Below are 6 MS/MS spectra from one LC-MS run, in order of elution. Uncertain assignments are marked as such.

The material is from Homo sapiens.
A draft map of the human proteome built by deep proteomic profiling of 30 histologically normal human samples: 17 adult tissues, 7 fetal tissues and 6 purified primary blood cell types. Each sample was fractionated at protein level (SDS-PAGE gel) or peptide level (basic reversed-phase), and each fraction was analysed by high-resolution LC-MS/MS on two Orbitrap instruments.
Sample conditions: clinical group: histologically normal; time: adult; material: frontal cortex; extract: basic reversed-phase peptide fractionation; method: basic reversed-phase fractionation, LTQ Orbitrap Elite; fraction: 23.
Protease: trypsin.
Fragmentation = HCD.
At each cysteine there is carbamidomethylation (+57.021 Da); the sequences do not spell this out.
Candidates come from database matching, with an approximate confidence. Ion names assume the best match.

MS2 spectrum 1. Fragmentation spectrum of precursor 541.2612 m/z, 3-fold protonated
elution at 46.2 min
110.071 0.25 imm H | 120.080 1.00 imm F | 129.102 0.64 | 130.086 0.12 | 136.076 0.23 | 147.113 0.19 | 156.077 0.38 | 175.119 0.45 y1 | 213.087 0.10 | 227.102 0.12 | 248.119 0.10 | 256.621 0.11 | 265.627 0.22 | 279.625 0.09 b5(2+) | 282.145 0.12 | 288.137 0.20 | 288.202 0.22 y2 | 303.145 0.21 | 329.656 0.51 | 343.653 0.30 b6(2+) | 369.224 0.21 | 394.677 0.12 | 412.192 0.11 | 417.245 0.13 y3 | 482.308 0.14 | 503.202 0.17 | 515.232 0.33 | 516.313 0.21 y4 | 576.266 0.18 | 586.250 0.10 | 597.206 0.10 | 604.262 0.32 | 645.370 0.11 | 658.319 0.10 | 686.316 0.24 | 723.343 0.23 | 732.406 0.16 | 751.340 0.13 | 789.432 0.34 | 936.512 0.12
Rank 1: (ac)-HSHGPQFGSEVELR
Estimated confidence: probable
Order taken from the database: H1-P5, F7-E10

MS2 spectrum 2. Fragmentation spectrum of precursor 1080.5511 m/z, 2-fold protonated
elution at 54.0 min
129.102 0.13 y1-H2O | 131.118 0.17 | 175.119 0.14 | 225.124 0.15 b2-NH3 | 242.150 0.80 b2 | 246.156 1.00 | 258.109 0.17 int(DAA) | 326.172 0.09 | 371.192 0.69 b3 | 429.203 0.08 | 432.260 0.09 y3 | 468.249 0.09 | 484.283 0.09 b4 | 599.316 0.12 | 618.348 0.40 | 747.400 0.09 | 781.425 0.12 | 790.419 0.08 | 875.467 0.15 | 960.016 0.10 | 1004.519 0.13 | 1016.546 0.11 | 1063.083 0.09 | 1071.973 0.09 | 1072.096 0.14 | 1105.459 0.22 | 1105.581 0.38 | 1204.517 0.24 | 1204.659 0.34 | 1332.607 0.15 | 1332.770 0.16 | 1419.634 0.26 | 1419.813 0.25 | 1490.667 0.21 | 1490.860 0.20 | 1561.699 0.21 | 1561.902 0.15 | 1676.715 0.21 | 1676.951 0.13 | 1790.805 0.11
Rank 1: LQELDAASKVTEQEWREK
Estimated confidence: possible

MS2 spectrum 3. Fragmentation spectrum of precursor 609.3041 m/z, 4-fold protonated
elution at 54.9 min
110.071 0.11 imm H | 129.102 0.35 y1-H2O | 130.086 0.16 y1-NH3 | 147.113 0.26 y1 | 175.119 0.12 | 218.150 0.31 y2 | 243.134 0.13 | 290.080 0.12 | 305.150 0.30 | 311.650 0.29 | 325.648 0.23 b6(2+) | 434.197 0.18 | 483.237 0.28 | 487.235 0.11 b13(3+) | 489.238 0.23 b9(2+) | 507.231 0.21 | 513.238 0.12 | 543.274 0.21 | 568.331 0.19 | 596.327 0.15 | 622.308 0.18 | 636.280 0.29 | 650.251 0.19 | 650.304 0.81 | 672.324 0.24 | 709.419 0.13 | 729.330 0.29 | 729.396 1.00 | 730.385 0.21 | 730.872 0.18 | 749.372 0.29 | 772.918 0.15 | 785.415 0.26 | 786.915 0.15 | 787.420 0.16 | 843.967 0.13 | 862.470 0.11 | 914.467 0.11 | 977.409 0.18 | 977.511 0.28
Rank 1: (pyro)-QSAKDHIVDPRDNILIECEAK
Estimated confidence: probable
Order taken from the database: Q1-H6, I7-D9, P10-N13, I14-E19

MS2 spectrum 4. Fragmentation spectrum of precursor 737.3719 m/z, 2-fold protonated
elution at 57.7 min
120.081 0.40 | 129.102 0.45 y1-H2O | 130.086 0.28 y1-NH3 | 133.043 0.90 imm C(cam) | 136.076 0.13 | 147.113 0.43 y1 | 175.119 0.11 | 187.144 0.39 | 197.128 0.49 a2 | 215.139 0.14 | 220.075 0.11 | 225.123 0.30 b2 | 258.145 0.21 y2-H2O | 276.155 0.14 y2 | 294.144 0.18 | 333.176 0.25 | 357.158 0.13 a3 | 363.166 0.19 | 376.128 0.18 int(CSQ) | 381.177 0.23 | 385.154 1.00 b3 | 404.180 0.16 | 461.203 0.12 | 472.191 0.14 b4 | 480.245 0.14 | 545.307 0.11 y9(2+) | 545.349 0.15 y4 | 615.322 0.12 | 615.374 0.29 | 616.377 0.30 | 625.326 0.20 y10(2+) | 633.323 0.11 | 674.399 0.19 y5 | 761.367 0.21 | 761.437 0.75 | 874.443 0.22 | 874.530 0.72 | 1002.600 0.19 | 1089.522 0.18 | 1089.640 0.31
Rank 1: (pyro)-QICSQLSERLEK
Estimated confidence: confident
Order taken from the database: Q1-I2, Q5-S7, R9-L10

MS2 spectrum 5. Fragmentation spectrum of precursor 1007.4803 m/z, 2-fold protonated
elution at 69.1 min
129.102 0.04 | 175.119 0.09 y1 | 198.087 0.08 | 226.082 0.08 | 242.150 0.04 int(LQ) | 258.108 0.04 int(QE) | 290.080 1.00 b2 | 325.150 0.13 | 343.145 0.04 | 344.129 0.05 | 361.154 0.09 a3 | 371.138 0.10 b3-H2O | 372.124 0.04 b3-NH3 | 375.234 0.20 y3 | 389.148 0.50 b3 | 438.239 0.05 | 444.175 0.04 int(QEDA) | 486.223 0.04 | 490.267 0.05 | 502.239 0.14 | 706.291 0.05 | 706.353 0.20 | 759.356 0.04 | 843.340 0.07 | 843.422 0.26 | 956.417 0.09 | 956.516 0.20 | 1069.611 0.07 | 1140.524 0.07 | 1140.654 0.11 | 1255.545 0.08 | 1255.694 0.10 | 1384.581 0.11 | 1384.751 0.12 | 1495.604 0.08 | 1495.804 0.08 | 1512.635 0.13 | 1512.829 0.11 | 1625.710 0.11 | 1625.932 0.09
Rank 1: (carb)-N(deam)MVLQEDAILHSEDSLR
Estimated confidence: probable
Order taken from the database: N1-M2, L4-D14, S15-L16

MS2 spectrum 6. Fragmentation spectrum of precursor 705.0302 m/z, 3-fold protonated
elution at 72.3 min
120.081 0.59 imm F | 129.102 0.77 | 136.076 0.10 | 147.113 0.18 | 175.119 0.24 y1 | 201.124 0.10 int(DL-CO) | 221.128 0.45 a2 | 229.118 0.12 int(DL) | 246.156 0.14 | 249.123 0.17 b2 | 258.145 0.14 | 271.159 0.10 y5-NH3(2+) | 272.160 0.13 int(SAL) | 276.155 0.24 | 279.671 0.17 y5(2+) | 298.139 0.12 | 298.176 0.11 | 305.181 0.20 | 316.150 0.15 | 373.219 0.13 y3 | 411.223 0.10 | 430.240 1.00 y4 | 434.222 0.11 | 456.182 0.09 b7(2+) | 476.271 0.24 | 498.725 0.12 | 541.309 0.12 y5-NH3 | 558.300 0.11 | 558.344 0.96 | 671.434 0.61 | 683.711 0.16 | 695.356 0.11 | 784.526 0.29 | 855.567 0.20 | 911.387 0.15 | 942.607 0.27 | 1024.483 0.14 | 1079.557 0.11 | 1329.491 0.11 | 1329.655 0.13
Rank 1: TFEDRM(ox)DLFSALIKGPTR
Estimated confidence: probable
Order taken from the database: T1-F2, E3-D7, L8-I13, P16-T17